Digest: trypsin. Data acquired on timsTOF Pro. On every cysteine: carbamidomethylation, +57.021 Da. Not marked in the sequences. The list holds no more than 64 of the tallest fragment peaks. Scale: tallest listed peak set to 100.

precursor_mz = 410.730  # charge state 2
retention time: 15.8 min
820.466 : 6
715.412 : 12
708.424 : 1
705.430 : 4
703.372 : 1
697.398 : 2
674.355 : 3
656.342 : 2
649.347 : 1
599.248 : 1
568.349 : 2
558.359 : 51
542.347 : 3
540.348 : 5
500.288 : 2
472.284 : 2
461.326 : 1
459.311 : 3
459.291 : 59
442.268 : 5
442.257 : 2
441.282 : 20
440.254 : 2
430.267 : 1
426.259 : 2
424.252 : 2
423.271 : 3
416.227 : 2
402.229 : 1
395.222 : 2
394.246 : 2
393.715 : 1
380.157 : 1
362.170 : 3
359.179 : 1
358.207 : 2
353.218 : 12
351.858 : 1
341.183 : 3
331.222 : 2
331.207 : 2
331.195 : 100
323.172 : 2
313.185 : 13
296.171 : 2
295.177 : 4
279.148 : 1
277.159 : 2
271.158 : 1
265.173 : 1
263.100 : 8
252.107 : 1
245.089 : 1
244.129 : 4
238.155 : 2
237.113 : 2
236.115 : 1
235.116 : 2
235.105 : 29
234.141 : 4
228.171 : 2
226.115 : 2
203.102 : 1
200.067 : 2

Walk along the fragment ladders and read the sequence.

Precursor at m/z 410.730 and 2+, hence neutral mass 819.445 Da.

y-ion ladder, read starting at the C-terminus, from H2O plus a proton (19.018):
y2 234.141: +215.123 = possibly K + S
y3 331.195: +97.054 = P
y4 459.291: +128.096 = K
y5 558.359: +99.068 = V
y6 705.430: +147.071 = F
Delta (MH+ - last y): 115.02 = D

Take a proton (1.007) as the start and read the b series from the N-terminus:
b2 263.100: +262.093 = possibly D + F, or M + M
b3 362.170: +99.070 = V
b(n) 674.355: +312.185 = possibly R + R
From the last b ion to the whole peptide (MH+ - H2O): 128.09 = K

Joining the ladders at b 674.355 and y 234.141: 87.04 = S

The spectrum is assigned to DFVKPSK, calculated mass 819.449 Da.

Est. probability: 0.99
Peak annotations: y3 (331.195), y4 (459.291), y5 (558.359), a2 (235.105), y4-H2O (441.282), y3-H2O (313.185), y6++ (353.218), b2 (263.100), y4-NH3 (442.268), y5-H2O (540.348), y2 (234.141), y6 (705.430), b3 (362.170), b6 (674.355), b6-H2O (656.342), internal VK (228.171), b2-H2O (245.089)